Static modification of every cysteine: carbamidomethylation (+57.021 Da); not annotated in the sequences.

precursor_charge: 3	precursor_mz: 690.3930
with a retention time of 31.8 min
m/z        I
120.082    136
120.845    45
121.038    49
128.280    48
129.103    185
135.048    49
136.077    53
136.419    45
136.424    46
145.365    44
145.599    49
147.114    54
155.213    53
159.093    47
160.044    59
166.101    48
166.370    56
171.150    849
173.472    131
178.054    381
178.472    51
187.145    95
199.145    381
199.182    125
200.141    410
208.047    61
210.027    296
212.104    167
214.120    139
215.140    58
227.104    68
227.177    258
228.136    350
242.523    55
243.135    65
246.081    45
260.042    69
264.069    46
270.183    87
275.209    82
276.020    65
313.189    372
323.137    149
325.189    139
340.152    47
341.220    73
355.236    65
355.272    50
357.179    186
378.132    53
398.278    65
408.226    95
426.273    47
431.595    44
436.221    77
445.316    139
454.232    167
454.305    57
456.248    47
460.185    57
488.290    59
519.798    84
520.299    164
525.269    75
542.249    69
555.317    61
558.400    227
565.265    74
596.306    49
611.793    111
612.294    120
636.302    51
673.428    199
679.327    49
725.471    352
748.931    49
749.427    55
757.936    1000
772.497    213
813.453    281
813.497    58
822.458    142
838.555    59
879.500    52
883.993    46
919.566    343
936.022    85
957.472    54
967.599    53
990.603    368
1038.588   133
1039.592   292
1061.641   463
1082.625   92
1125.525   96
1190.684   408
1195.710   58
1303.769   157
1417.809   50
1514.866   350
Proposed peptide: VVNIEPNLEAAFVDIGLKK, secure, 99%
PTMs: none; Calculated mass: 2068.1568 Da; Precursor error: +0.2 ppm; Matched intensity: 62%; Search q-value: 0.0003; Protein: Ribonuclease G (rne, Q1PY04); Protein positions: 53-71; Species: Kuenenia stuttgartiensis; Stretches of unproven order: G16-L17
Marked peaks:
| m/z | ion |
|---|---|
| 120.082 | imm. F |
| 129.103 | y1-H2O |
| 147.114 | y1 |
| 171.150 | a2 |
| 199.145 | b2 |
| 200.141 | int NI-CO |
| 212.104 | int PN |
| 214.120 | int VN |
| 215.140 | int IE-CO |
| 227.104 | int EP |
| 228.136 | int NI |
| 243.135 | int IE |
| 275.209 | y2 |
| 313.189 | b3 |
| 325.189 | int PNL |
| 357.179 | int NIE |
| 398.278 | a4 |
| 426.273 | b4 |
| 445.316 | y4 |
| 454.232 | int NIEP |
| 456.248 | int VNIE |
| 525.269 | int PNLEA |
| 555.317 | b5 |
| 558.400 | y5 |
| 596.306 | int PNLEAA |
| 673.428 | y6 |
| 748.931 | y14-H2O 2+ |
| 749.427 | y14-NH3 2+ |
| 757.936 | y14 2+ |
| 772.497 | y7 |
| 813.453 | y15-H2O 2+ |
| 822.458 | y15 2+ |
| 879.500 | b8 |
| 919.566 | y8 |
| 936.022 | y17 2+ |
| 990.603 | y9 |
| 1061.641 | y10 |
| 1190.684 | y11 |
| 1303.769 | y12 |
| 1417.809 | y13 |
| 1514.866 | y14 |

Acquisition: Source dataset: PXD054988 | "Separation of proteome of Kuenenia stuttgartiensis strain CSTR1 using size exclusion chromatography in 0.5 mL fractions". In terms of species, the sample is from Candidatus Kuenenia stuttgartensis. Experimental condition: run type: fraction series; strain: CSTR1; material: cell extract; extract: size exclusion fraction F3 (0.5 mL); fraction: F3. Proteins were digested with trypsin. Which instrument and fragmentation? Orbitrap Fusion and HCD.